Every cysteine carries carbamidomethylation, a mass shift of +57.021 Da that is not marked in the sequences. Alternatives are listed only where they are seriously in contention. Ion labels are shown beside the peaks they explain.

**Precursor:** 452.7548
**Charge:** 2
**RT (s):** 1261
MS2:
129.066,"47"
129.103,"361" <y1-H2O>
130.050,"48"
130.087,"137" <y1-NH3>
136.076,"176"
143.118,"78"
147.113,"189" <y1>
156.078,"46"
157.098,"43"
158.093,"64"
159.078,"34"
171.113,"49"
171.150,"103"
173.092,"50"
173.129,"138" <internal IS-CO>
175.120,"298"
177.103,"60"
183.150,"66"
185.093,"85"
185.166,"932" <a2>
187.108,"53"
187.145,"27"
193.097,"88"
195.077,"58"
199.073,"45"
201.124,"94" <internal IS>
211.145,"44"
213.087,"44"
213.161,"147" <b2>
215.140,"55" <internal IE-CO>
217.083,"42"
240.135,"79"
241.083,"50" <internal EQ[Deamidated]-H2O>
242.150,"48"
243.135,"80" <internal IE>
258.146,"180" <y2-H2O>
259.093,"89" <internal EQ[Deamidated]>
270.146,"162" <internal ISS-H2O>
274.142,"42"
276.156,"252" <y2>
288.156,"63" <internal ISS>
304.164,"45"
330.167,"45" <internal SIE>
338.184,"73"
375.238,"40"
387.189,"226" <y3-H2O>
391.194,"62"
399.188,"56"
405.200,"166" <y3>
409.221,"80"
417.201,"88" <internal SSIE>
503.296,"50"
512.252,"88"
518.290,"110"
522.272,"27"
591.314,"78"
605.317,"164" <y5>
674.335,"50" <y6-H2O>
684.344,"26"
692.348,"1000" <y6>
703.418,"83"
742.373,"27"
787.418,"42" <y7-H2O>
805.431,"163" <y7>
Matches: {"VISSIEQ[Deamidated]K": "50%", "VLSSIEQ[Deamidated]K": "50%"}
Precursor neutral mass: 903.495 Da

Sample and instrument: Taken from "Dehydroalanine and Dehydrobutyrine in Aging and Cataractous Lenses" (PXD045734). Sample source (organism): Homo sapiens. Sample conditions: material: lens fiber cells; extract: urea-insoluble fraction. The digestion used trypsin. Instrument: Q Exactive; fragmentation: HCD.